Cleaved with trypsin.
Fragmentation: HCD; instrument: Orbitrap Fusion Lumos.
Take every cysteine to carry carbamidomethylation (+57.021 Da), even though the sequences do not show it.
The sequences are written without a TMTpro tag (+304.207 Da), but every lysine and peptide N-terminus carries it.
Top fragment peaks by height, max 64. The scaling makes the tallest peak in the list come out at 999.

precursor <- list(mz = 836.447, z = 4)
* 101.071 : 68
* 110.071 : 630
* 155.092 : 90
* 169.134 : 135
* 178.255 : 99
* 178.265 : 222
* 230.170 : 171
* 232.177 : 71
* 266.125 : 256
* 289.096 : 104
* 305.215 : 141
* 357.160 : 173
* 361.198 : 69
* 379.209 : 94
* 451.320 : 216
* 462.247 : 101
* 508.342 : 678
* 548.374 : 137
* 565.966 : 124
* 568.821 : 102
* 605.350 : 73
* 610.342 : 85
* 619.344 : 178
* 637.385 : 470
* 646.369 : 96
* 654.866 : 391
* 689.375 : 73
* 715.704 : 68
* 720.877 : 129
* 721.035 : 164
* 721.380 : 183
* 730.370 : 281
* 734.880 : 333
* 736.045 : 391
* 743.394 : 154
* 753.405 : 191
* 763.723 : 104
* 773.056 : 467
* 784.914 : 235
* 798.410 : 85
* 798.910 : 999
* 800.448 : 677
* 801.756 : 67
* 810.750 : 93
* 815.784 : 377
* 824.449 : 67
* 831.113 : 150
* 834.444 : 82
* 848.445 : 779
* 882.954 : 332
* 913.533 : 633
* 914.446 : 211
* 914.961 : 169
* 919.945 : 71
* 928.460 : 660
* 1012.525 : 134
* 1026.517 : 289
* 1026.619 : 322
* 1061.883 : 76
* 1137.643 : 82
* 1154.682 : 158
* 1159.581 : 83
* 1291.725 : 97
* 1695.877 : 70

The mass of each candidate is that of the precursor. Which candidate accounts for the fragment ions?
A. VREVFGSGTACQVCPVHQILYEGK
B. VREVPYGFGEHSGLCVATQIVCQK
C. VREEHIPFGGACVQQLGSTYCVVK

Candidate A. A count of matched b and y ions gives 22 for A, 2 for B and 2 for C.

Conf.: confident, 99%
Marked peaks: 101.071 = imm. Q, 110.071 = imm. H, 266.125 = int HQ, 289.096 = int CQ, 305.215 = intact tag, 357.160 = int VCP, 379.209 = int HQI, 451.320 = y(1), 462.247 = int PVHQ, 508.342 = y(2), 568.821 = b(8)^2, 610.342 = b(9)-H2O^2, 619.344 = b(9)^2, 637.385 = y(3), 646.369 = y(8)^2, 654.866 = b(10)^2, 730.370 = b(17)^3, 734.880 = b(11)^2, 773.056 = b(18)^3, 798.910 = b(12)^2, 800.448 = y(4), 810.750 = b(19)^3, 824.449 = y(11)^2, 848.445 = b(13)^2, 913.533 = y(5), 919.945 = b(14)-NH3^2, 928.460 = b(14)^2, 1026.517 = b(16)^2, 1026.619 = y(6), 1137.643 = y(7)-NH3, 1154.682 = y(7), 1291.725 = y(8), 1695.877 = b(13)